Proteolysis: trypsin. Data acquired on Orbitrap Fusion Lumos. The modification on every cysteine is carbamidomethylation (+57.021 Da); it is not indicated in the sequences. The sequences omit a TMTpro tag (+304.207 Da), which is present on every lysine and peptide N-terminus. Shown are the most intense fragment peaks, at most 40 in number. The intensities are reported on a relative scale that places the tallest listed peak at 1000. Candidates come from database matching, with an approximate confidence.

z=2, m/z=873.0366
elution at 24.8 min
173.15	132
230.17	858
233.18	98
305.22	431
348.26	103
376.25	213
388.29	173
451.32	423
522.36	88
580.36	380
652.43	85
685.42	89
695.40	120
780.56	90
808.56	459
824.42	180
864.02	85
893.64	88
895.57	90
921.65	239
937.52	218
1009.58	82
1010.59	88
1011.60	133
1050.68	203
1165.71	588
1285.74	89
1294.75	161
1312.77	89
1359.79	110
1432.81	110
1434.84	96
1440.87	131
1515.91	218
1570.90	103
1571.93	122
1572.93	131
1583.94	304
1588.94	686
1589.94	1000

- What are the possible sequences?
  AKIEDEK, almost certain

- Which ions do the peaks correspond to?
  305.22: intact tag, 348.26: a1, 376.25: b1, 451.32: y1, 580.36: y2, 685.42: y6^2+, 695.40: y3, 780.56: a2, 808.56: b2, 824.42: y4, 864.02: prec-H2O^2+, 893.64: a3, 921.65: b3, 937.52: y5, 1050.68: b4, 1165.71: b5, 1294.75: b6

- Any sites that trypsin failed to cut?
  Yes, 1: after K2.

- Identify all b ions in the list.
  b1, b2, b3, b4, b5 and b6.

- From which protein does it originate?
  Nucleosome assembly protein 1-like 1 (Nap1l1, P28656), residues 150 to 156.